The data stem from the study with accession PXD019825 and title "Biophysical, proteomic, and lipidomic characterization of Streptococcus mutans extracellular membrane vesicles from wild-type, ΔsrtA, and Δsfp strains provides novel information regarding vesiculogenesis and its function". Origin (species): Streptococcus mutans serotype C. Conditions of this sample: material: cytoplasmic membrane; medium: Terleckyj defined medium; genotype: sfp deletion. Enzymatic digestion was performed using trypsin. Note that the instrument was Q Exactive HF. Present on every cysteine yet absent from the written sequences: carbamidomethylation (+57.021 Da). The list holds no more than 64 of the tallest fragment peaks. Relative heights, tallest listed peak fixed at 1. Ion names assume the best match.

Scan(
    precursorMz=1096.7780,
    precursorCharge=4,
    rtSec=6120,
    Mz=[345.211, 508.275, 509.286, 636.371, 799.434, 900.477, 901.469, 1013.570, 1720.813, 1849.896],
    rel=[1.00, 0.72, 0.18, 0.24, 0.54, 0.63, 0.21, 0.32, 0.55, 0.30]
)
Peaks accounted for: 345.211 y3, 508.275 y4, 636.371 y5, 799.434 y6, 900.477 y7, 1013.570 y8, 1720.813 y14
Sequences that fit:
1) IFYNSNASNDSSKLGYVSLEFAQQSNDDYLLTYKYPTK: 60%
Observed mass: 4383.083 Da